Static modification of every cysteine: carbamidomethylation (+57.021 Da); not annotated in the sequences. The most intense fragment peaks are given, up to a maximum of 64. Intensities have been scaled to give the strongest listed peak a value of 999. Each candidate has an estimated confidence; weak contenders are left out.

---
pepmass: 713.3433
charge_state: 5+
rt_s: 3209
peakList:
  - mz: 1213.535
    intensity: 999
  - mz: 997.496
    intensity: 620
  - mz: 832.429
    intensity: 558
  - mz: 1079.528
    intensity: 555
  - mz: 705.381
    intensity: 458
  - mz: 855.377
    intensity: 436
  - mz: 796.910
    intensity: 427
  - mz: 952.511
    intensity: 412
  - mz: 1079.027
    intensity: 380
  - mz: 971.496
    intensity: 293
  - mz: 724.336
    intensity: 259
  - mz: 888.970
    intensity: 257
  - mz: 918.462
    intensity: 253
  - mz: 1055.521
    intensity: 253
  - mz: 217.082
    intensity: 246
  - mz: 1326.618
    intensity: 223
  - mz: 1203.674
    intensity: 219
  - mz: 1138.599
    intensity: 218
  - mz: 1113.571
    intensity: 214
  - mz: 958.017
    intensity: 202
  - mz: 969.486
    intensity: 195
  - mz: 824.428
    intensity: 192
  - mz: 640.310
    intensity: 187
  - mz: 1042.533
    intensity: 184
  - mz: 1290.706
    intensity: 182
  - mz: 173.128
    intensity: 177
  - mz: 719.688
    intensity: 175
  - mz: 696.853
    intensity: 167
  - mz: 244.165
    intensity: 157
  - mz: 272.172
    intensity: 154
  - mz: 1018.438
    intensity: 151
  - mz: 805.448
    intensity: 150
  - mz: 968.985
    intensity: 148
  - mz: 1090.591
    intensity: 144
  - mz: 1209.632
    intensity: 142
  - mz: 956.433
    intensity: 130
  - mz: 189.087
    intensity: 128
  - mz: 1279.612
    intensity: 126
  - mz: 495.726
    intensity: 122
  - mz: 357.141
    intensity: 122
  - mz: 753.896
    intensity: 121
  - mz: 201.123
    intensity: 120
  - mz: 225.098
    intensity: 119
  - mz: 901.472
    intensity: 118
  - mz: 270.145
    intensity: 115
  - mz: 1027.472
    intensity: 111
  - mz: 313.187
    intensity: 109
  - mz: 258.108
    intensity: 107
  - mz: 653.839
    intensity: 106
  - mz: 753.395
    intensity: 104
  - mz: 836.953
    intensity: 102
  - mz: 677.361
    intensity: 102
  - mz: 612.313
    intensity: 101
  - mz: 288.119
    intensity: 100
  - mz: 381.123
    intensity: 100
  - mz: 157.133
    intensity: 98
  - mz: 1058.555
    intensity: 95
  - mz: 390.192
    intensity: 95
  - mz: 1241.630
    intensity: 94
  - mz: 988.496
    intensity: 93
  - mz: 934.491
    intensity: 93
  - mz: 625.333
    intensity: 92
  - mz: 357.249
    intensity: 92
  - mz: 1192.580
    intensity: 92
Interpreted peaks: 918.462 -> y9, 1055.521 -> y10 +H, 1192.580 -> y11 +H, 1279.612 -> y12 +S, 640.310 -> y12++, 696.853 -> y13++ +L, 753.395 -> y14++ +L, 796.910 -> y15++ +S, 832.429 -> y16++ +A, 888.970 -> y17++ +L, 968.985 -> y18++ +C, 997.496 -> y19++ +G, 1079.027 -> y20++ +Y, 719.688 -> y20+++, 201.123 -> b2 +LS, 724.336 -> b7, 855.377 -> b8 +M, 1018.438 -> b9 +Y, 988.496 -> y19-H2O++, 173.128 -> a2, 381.123 -> int. YGC, 753.896 -> y14++ isotope, 969.486 -> y18++ isotope, 1079.528 -> y20++ isotope
Shortlist:
- LSTHNGNMYTSSLYGCLASLLSHHSAQELAGSR (firm, 99%)
Theoretical neutral mass: 3561.6729 Da | Error: +2.0 ppm | Bonds covered: 16 of 32 | Source protein: Hydroxymethylglutaryl-CoA synthase, mitochondrial (HMGCS2, P54868) | Taxon: Homo sapiens | Neutral mass: 3561.680 Da | Peptide ends: one end was not made by the enzyme

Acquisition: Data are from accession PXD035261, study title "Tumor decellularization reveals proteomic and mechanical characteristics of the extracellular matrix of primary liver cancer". Taxon: Homo sapiens. Peptides were produced with trypsin as the protease. MS2 spectra: HCD, acquired on Orbitrap Fusion Lumos.